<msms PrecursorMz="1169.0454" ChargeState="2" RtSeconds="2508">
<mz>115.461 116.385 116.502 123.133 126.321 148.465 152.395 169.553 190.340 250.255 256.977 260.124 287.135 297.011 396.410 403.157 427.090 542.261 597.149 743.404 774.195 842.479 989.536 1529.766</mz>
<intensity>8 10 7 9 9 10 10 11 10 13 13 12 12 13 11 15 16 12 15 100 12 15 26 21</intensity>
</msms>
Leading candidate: SGAAFENMPQEADFVPTGNVQK (tentative)
Observed mass: 2336.076 Da
Ions assigned: 287.14 b4, 743.40 y7, 842.48 y8, 989.54 y9, 1529.77 y14

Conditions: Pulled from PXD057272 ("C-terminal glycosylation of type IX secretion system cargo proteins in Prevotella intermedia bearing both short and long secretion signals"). Sample from Prevotella intermedia ATCC 25611 = DSM 20706. Sample details: strain: ATCC 25611; medium: brain-heart infusion and tryptic soy broth with hemin, vitamin K and cysteine; time: 24 h growth. Protease used: trypsin. MS/MS acquired on Orbitrap Fusion Lumos.